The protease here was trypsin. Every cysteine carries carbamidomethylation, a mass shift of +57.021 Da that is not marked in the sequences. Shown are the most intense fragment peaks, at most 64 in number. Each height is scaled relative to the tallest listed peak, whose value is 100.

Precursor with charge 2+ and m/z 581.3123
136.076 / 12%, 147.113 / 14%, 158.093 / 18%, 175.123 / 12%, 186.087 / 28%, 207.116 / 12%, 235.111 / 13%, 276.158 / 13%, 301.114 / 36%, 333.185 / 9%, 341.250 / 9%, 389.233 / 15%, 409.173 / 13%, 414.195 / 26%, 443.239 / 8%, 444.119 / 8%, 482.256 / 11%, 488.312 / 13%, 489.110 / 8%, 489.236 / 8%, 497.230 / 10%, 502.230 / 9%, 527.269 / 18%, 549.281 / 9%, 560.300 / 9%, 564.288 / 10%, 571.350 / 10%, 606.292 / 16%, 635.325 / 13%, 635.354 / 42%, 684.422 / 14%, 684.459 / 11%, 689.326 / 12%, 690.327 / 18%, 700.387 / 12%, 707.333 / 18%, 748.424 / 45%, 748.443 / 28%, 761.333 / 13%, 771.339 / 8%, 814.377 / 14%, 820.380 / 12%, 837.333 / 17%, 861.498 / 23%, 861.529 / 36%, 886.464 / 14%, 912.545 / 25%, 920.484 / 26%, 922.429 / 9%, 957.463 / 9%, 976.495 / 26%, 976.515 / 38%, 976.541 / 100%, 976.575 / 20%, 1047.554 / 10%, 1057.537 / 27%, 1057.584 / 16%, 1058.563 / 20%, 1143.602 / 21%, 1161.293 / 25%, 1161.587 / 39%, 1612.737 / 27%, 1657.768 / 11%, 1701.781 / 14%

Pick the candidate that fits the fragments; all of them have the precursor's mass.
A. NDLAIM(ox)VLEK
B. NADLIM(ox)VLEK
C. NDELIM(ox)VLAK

The answer is B. b and y ions matched: 8 for A, 12 for B and 1 for C.

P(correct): 99%
Fragment annotation: 976.54 -> y_8, 748.42 -> y_6, 635.35 -> y_5, 301.11 -> b_3, 186.09 -> b_2, 414.20 -> b_4, 912.55 -> y_8-CH4SO, 861.50 -> y_7, 158.09 -> a_2, 389.23 -> y_3, 147.11 -> y_1, 886.46 -> b_8, 276.16 -> y_2, 488.31 -> y_4, 489.24 -> internal DLIM(ox)